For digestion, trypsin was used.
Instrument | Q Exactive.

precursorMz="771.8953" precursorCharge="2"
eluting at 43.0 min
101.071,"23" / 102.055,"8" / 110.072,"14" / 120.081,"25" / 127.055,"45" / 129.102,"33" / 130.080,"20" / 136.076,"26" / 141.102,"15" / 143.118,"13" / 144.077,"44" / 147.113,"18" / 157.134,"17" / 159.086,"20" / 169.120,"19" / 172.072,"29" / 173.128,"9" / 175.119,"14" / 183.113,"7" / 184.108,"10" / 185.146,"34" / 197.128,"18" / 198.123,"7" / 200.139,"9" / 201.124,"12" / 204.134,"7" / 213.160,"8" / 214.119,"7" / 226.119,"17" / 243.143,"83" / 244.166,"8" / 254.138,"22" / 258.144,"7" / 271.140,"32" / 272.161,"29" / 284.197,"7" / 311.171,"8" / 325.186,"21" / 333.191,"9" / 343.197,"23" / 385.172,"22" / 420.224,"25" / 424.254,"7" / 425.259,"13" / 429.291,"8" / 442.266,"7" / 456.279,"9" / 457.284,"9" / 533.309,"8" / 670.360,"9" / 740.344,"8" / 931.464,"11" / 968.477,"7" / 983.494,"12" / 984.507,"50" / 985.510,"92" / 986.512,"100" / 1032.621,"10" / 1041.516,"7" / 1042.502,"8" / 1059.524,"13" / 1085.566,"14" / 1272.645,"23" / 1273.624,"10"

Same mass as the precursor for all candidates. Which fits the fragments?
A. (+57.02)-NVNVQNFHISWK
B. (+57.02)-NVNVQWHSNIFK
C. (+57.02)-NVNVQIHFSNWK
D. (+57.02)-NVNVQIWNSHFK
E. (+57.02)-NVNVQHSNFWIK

A, that is, (+57.02)-NVNVQNFHISWK. Matched b and y ions stand at 10 for A, 6 for B, 7 for C, 6 for D and 6 for E.

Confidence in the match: 90%
Fragment matches: 147.11: y1, 333.19: y2, 420.22: y3, 533.31: y4, 670.36: y5, 931.46: y7, 1059.52: y8, 1272.65: y10, 172.07: b1, 271.14: b2, 129.10: y1-H2O, 1041.52: y8-H2O, 1042.50: y8-NH3, 144.08: a1, 243.14: a2, 101.07: immonium Q, 110.07: immonium H, 120.08: immonium F